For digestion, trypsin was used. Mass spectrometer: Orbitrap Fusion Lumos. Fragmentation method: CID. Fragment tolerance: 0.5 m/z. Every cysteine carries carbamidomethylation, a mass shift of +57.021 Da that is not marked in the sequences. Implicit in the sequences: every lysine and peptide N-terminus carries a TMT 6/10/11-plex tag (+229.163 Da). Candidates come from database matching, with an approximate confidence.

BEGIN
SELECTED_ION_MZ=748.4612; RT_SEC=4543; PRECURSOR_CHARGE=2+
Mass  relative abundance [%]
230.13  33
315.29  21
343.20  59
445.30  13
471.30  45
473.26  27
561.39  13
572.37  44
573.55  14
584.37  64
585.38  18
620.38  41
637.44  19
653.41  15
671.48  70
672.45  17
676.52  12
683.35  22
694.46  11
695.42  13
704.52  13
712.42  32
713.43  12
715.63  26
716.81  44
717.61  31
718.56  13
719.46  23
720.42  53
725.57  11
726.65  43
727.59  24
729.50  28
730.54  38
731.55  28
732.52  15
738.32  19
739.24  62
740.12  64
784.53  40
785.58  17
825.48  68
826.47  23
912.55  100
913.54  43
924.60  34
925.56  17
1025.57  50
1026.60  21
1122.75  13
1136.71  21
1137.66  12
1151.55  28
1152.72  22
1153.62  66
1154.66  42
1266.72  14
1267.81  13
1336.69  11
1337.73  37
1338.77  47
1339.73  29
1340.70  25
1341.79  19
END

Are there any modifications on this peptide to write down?
No.

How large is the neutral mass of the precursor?
1494.908 Da, found by subtracting 1.00728 from the m/z and multiplying the difference by 2.

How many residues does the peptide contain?
Residue count: 12.

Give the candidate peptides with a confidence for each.
LQTVLQPIAAGR (secure)

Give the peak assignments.
a1	315.29
b1	343.20
b2	471.30
b3	572.37
b3 isotope	573.55
y6	584.37
y6 isotope	585.38
b4-H2O	653.41
b4	671.48
b4 isotope	672.45
y7-NH3	695.42
y7	712.42
y7 isotope	713.43
prec-H2O++	739.24
b5	784.53
b5 isotope	785.58
y8	825.48
y8 isotope	826.47
b6	912.55
b6 isotope	913.54
y9	924.60
y9 isotope	925.56
y10	1025.57
y10 isotope	1026.60
b8	1122.75
y11	1153.62
y11 isotope	1154.66

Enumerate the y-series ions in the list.
y6, y7, y8, y9, y10 and y11.

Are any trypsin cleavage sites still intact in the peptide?
Missed cleavages: none.

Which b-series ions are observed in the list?
b1, b2, b3, b4, b5, b6 and b8.